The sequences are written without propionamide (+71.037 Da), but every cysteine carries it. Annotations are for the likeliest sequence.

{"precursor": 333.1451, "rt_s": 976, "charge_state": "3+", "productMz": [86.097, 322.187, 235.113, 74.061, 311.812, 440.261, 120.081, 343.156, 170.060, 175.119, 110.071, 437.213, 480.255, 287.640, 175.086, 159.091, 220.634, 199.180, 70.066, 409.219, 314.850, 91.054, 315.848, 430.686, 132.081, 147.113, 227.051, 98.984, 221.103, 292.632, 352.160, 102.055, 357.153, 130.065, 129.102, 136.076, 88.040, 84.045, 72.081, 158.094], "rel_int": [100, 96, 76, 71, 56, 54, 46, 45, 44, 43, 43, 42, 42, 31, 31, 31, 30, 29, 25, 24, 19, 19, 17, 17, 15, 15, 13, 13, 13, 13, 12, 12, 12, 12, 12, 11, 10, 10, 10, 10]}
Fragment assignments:
  175.119 y1 +R
  322.187 y2 +F
  437.213 y3 +D
  287.640 y4^2 +H
  352.160 y5^2 +E
  158.094 y1-NH3
  343.156 y5-H2O^2
  311.812 prec-CH4SO^3
  84.045 Imm-E-H2O
  88.040 Imm-D
  102.055 Imm-E
  110.071 Imm-H
  120.081 Imm-F
Top candidate: M[+15.9949]FEHDFR 99%
PTMs: oxidation on M1; Precursor error: +1.1 ppm; Backbone bonds with an ion: 5 of 6; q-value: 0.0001; Source protein: Versican core protein (VCAN, P13611); Observed mass: 996.413 Da

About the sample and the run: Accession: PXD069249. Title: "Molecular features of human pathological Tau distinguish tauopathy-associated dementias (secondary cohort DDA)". This one is from Homo sapiens. The protease used was trypsin. Spectra were acquired by HCD fragmentation; the instrument was Q Exactive HF.